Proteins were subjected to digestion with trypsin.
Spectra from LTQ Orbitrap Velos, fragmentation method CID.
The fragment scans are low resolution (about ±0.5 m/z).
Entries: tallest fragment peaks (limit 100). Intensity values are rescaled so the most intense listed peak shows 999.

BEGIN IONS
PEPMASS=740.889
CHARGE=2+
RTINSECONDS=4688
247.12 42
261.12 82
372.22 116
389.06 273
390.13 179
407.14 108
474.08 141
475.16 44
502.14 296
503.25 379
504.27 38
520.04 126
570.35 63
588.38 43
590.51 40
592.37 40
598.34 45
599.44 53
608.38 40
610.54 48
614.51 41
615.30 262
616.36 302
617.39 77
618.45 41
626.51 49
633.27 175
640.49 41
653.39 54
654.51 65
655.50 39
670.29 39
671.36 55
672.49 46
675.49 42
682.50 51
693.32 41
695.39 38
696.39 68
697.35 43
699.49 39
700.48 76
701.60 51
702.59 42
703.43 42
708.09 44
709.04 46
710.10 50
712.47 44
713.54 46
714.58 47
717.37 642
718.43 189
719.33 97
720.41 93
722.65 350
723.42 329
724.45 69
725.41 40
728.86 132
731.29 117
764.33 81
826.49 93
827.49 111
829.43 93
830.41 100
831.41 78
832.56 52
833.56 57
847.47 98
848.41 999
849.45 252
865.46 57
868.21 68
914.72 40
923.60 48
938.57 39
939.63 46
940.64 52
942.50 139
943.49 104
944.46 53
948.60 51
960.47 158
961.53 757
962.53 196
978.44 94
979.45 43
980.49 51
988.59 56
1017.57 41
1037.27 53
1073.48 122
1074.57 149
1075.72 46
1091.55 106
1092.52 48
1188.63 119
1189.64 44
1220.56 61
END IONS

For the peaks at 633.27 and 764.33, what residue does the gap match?
gap=131.06; residue=methionine (M); residue mass=131.04

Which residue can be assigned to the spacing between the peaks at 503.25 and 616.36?
A difference of 113.11 is observed; it matches leucine or isoleucine (L/I), residue mass 113.08.

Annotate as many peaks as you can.
261.12 y2 +NK, 503.25 y4 +IE, 616.36 y5 +L, 717.37 y6 +T, 848.41 y7 +M, 961.53 y8 +L, 1074.57 y9 +L, 1188.63 y10 +N, 407.14 b3 +EYN, 633.27 b5 +LL, 764.33 b6 +M, 865.46 b7 +T, 978.44 b8 +L, 1091.55 b9 +I, 1220.56 b10 +E, 372.22 y3-H2O, 598.34 y5-H2O, 830.41 y7-H2O, 389.06 b3-H2O, 502.14 b4-H2O, 615.30 b5-H2O, 960.47 b8-H2O, 1073.48 b9-H2O, 390.13 y3 or b3-NH3, 504.27 y4 13C, 617.39 y5 13C, 718.43 y6 13C, 849.45 y7 13C, 962.53 y8 13C, 979.45 b8 13C, 1075.72 y9 13C, 1092.52 b9 13C, 1189.64 y10 13C

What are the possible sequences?
EYNLLMTLIENK [confident]

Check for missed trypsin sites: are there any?
It has none.

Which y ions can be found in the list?
y2, y4, y5, y6, y7, y8, y9 and y10.

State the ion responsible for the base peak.
The peak at m/z 848.41 is y7: the last 7 residues (MTLIENK), charge 1+.

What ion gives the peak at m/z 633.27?
m/z 633.27: b5, the first 5 residues (EYNLL), charge 1+.